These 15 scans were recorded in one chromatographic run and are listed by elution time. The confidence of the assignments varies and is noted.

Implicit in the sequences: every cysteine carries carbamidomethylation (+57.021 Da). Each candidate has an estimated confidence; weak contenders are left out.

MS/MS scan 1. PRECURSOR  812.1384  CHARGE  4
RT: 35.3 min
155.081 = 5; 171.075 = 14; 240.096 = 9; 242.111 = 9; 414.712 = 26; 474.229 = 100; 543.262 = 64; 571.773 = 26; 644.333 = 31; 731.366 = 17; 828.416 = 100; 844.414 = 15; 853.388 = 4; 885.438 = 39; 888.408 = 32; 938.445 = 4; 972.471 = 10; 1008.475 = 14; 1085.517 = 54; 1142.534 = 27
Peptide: GP(ox)SGPP(ox)GPDGNKGEP(ox)GVVGAVGTAGP(ox)SGPSGLP(ox)GER
Certainty: 15%
Other candidates: GPSGP(ox)P(ox)GPDGNKGEP(ox)GVVGAVGTAGP(ox)SGPSGLP(ox)GER (10%); GPSGPP(ox)GP(ox)DGNKGEP(ox)GVVGAVGTAGP(ox)SGPSGLP(ox)GER (10%)
Localization is not certain.
Annotation for the first candidate: 828.416 y8, 474.229 y4, 543.262 y11^2+, 1085.517 y11, 885.438 y9, 888.408 b20^2+, 644.333 y6, 1142.534 y12, 571.773 y12^2+, 414.712 y8^2+, 731.366 y7, 171.075 b2, 972.471 y10, 240.096 b3-H2O, 242.111 internal-SGP, 155.081 internal-GP

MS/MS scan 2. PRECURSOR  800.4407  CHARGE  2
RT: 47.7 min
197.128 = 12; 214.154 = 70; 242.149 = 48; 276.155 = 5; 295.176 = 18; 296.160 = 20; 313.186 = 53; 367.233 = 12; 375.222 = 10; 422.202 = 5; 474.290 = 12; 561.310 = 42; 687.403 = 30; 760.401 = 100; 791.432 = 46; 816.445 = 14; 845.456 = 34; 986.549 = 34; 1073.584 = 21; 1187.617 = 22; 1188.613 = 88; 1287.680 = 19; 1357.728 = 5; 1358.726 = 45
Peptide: QIAVNSGLEGGVVVEK as its M+1 isotope
Certainty: 70%
Other candidates: QIAVN(deam)SGLEGGVVVEK (25%)
The 1 Da shift has two readings: isotope or deamidation.
Annotation for the first candidate: 1188.613 y12 iso1, 214.154 a2, 313.186 b3, 242.149 b2, 791.432 precursor-NH3^2+, 1358.726 y14 iso1, 986.549 y10, 687.403 y7, 1187.617 y12, 1073.584 y11, 296.160 b3-NH3, 295.176 b3-H2O, 816.445 y8, 474.290 y4, 375.222 y3, 1357.728 y14, 276.155 y2

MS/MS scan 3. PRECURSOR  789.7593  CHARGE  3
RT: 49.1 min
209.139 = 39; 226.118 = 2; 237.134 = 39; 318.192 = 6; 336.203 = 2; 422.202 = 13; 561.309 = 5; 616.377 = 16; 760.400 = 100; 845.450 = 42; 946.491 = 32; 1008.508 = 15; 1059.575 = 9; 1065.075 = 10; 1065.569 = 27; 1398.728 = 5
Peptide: HVVLDKQFGGPQITNDGVTIAR as its M+2 isotope
Certainty: 85%
Formula: C104H169N31O32
Monoisotopic mass: 2364.2550 Da
Order not fixed by the main ion series: H1-V2, L4-F8, G9-Q12, N15-D16, G17-R22
Annotation: 845.450 y8, 209.139 a2, 237.134 b2, 946.491 y9, 1065.569 y20^2+ iso1, 616.377 y6, 1065.075 y20^2+, 1059.575 y10, 318.192 b3-H2O, 1398.728 y14, 336.203 b3, 226.118 internal-PQ

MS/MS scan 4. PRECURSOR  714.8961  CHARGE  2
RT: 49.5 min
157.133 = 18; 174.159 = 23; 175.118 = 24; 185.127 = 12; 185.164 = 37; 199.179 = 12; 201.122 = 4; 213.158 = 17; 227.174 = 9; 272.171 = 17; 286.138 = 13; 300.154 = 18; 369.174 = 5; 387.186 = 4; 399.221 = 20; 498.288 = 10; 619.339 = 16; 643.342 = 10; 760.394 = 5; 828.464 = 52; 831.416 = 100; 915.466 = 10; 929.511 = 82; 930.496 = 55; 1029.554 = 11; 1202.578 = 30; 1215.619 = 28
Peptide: VLGEVVPDTEITR as its M+1 isotope
Certainty: 99%
Formula: C62H106N16O22
Monoisotopic mass: 1426.7668 Da
Order not fixed by the main ion series: V1-L2, G3-E4, P7-D8, T9-T12
Annotation: 831.416 y7, 185.164 a2, 1215.619 y11, 175.118 y1, 399.221 b4, 300.154 internal-LGE, 213.158 b2, 619.339 y5, 286.138 internal-GEV, 1029.554 y9, 498.288 b5

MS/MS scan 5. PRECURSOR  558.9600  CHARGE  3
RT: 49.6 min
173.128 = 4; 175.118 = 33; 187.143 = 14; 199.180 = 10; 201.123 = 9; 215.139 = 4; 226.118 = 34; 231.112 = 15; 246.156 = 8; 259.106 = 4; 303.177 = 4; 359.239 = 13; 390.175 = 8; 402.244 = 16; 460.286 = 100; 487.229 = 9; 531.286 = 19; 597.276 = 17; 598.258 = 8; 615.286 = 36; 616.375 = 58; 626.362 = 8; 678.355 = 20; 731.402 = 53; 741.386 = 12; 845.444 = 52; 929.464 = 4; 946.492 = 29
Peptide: QFGGPQITNDGVTIAR as its M+1 isotope
Certainty: 99%
Formula: C72H116N22O24
Monoisotopic mass: 1672.8533 Da
Order not fixed by the main ion series: Q1-G4, G11-V12
Annotation: 460.286 y4, 616.375 y6, 731.402 y7, 845.444 y8, 615.286 b6, 226.118 internal-PQ, 175.118 y1, 946.492 y9, 597.276 b6-H2O, 187.143 internal-IT-CO, 359.239 y3, 201.123 internal-VT, 487.229 b5, 390.175 b4, 246.156 y2, 598.258 b6-NH3, 215.139 internal-IT, 173.128 internal-VT-CO, 929.464 y9-NH3, 259.106 b2-NH3

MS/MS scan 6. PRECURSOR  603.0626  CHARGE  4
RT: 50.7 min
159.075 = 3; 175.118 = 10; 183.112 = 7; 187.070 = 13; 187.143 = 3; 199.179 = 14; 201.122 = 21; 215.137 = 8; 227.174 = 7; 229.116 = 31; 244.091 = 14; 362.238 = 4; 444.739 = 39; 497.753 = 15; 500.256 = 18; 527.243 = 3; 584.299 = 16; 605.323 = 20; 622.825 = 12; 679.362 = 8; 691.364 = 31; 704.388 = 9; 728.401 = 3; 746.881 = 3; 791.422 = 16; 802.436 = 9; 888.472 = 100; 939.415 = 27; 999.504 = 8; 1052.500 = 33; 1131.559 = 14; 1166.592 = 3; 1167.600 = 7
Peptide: LN(deam)GFYKDNVLLDQPSVQDSKK
Certainty: 90%
Formula: C107H169N27O36
Monoisotopic mass: 2408.2224 Da
Order not fixed by the main ion series: L1-N2, G3-V9, D12-Q13, Q17-D18, S19-K21
Annotation: 888.472 y8, 444.739 y8^2+, 1052.500 b9, 229.116 b2, 201.122 a2, 605.323 y5, 500.256 y9-NH3^2+, 791.422 y7, 1131.559 y10, 244.091 internal-DQ, 199.179 internal-LL-CO, 622.825 y11^2+, 704.388 y6, 999.504 y9-NH3, 679.362 y12^2+, 227.174 internal-LL, 362.238 y3, 527.243 internal-PSVQD

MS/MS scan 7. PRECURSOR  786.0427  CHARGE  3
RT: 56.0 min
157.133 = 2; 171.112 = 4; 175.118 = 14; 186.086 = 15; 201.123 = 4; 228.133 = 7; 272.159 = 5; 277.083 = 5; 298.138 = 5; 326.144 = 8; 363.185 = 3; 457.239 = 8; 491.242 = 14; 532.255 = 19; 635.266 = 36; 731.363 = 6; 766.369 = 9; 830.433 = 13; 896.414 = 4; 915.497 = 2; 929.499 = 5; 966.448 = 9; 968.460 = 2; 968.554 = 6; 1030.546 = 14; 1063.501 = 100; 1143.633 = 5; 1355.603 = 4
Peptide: GQSAIIGVGAM(ox)EYPAEFQGASEK
Certainty: 90%
Formula: C102H158N26O36S
Monoisotopic mass: 2355.1053 Da
Order not fixed by the main ion series: G1-Q2, S3-I5, I6-M11, E12-Y13, A15-E16, F17-Q18, G19-A20, S21-K23
Annotation: 1063.501 y10, 532.255 y10^2+, 186.086 b2, 491.242 y5, 766.369 y7, 966.448 y9, 326.144 b4-H2O, 457.239 b5, 228.133 internal-VGA, 277.083 internal-M(ox)E, 298.138 internal-PAE, 272.159 internal-SAI, 1355.603 y12, 171.112 internal-IG, 363.185 y3

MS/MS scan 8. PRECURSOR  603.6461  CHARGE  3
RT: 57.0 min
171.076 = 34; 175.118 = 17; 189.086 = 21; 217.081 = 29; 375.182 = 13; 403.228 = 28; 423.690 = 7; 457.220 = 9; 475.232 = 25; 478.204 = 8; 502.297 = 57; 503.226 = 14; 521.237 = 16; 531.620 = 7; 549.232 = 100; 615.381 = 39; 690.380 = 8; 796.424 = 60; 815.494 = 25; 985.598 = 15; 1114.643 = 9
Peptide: TDPDAGHEGISLLVVER as its M+1 isotope
Certainty: 99%
Formula: C77H126N22O28
Monoisotopic mass: 1806.9112 Da
Order not fixed by the main ion series: T1-D2, P3-D4, A5-H7, G9-I10, S11-L12, V15-E16
Annotation: 796.424 y15^2+, 502.297 y4, 615.381 y5, 217.081 b2, 403.228 y3, 815.494 y7, 189.086 a2, 175.118 y1, 985.598 y9, 1114.643 y10, 690.380 y13^2+, 478.204 internal-PDAGH

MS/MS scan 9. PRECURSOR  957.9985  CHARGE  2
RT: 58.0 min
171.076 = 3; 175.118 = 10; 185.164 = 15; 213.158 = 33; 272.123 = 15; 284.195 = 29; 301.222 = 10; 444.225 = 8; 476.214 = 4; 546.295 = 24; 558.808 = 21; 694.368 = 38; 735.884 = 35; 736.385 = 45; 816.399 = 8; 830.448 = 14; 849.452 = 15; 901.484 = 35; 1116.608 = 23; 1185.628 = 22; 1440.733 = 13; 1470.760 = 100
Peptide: VLACPSTGNLANAVASAAAR as its M+1 isotope
Certainty: 90%
Formula: C79H136N26O27S
Monoisotopic mass: 1912.9789 Da
Order not fixed by the main ion series: V1-L2, P5-T7, G8-L10, N12-V14, A15-A19
Annotation: 1470.760 y16, 736.385 y16^2+ iso1, 901.484 y10, 735.884 y16^2+, 213.158 b2, 284.195 b3, 546.295 y6, 1185.628 y13, 185.164 a2, 830.448 y9, 175.118 y1, 444.225 b4

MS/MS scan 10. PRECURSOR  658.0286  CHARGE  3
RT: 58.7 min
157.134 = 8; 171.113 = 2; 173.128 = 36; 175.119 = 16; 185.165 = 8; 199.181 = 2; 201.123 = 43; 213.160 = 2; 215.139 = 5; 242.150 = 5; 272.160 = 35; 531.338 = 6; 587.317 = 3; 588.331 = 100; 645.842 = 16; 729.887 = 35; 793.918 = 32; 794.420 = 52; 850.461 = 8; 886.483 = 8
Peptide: SLAIGAPADGPYVLDTVRR as its M+1 isotope
Certainty: 90%
Formula: C87H143N25O27
Monoisotopic mass: 1970.0585 Da
Order not fixed by the main ion series: S1-L2, G5-A6, P7-A8, G10-D15, T16-R18
Annotation: 588.331 y10^2+, 794.420 y15^2+ iso1, 201.123 b2, 173.128 a2, 729.887 y13^2+, 272.160 b3, 793.918 y15^2+, 175.119 y1, 645.842 y11^2+, 850.461 y16^2+, 185.165 internal-VL-CO, 531.338 y4, 242.150 internal-AIG, 213.160 internal-VL, 171.113 internal-IG

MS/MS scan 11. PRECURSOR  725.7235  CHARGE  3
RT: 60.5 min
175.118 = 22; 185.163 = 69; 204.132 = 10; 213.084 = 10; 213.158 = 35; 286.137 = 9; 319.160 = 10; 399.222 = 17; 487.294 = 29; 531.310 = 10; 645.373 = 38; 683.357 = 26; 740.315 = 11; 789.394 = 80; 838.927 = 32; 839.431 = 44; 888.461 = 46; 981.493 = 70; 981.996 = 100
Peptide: VLGEVVPDTEITRYDLGAAR as its M+1 isotope
Certainty: 90%
Formula: C95H156N26O32
Monoisotopic mass: 2173.1379 Da
Order not fixed by the main ion series: V1-L2, G3-E4, P7-D8, T9-D15, L16-A19
Annotation: 981.996 y18^2+ iso1, 789.394 y14^2+, 981.493 y18^2+, 185.163 a2, 888.461 y16^2+, 839.431 y15^2+ iso1, 213.158 b2, 838.927 y15^2+, 487.294 y5, 683.357 y12^2+, 175.118 y1, 399.222 b4, 213.084 internal-PD, 286.137 internal-GEV

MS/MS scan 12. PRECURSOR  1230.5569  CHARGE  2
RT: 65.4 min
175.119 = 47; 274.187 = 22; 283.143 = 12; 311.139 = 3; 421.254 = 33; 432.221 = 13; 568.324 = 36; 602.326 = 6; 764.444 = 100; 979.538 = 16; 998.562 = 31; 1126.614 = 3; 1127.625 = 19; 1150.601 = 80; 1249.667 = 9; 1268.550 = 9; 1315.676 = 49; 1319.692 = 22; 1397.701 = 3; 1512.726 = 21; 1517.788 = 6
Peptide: FYTSDGNYDM(ox)VGNNTPVFFVR as its M+1 isotope
Certainty: 90%
Formula: C111H155N27O35S
Monoisotopic mass: 2458.0900 Da
Order not fixed by the main ion series: F1-Y2, T3-M10, G12-N13, N14-T15, P16-V17
Annotation: 764.444 y6, 1150.601 y10, 175.119 y1, 568.324 y4, 421.254 y3, 274.187 y2, 979.538 y8, 283.143 a2, 1249.667 y11, 311.139 b2

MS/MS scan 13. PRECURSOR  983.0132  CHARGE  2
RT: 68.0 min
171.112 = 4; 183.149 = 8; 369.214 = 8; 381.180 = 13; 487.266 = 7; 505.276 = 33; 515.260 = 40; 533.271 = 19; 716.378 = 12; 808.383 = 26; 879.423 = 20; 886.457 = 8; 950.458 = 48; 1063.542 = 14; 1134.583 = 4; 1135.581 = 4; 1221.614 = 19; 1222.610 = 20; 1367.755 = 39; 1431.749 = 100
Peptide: GLASGFPLSAIAAGQELM(ox)SK as its M+1 isotope
Certainty: 90%
Formula: C86H142N22O28S
Monoisotopic mass: 1963.0085 Da
Order not fixed by the main ion series: G1-L2, A3-F6, P7-L8, G14-L17, M18-K20
Annotation: 1431.749 y14, 950.458 y9, 515.260 b6-H2O, 1367.755 y14-CH4SO, 505.276 a6, 808.383 y7, 879.423 y8, 1222.610 y12 iso1, 533.271 b6, 1221.614 y12, 1063.542 y10, 381.180 y3, 716.378 y14^2+, 886.457 y9-CH4SO, 369.214 internal-PLSA, 171.112 b2, 1135.581 y11 iso1, 1134.583 y11

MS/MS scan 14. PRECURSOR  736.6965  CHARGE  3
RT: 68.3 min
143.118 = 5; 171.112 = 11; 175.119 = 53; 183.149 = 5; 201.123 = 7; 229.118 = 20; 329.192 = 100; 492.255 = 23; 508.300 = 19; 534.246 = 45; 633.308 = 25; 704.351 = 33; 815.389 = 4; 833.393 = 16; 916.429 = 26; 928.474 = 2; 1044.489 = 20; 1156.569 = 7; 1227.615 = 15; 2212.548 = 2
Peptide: VDDREVTIIDAFEAVGACAR as its M+1 isotope
Certainty: 90%
Formula: C93H151N27O33S
Monoisotopic mass: 2206.0688 Da
Order not fixed by the main ion series: V1-T7, I9-A11, G16-A19
Annotation: 175.119 y1, 534.246 y5, 704.351 y7, 633.308 y6, 229.118 internal-EV, 833.393 y8, 1227.615 b11, 171.112 internal-AV, 201.123 internal-VT, 143.118 internal-AV-CO, 815.389 b7, 928.474 b8

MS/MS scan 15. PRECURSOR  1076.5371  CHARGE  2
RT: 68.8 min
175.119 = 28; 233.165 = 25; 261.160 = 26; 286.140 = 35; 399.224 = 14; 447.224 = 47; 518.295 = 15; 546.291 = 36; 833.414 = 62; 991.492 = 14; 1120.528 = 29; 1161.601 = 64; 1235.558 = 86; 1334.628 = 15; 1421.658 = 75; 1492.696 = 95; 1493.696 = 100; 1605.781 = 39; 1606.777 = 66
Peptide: FLGEVIASVDEGTPFEVADR as its M+1 isotope
Certainty: 99%
Formula: C96H147N23O33
Monoisotopic mass: 2150.0532 Da
Order not fixed by the main ion series: F1-L2, G3-E4, G12-T13, P14-D19
Annotation: 1493.696 y14 iso1, 1492.696 y14, 1235.558 y11, 1421.658 y13, 1606.777 y15 iso1, 833.414 y7, 447.224 b4, 1605.781 y15, 546.291 b5, 286.140 internal-GEV, 1120.528 y10, 175.119 y1, 261.160 b2, 233.165 a2, 518.295 a5, 1334.628 y12, 991.492 y9, 399.224 internal-LGEV

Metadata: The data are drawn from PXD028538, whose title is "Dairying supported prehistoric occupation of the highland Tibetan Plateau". Sample details: extract: SP3 protein extraction, tryptic peptides. Cleaved with trypsin. MS/MS acquired on Q Exactive.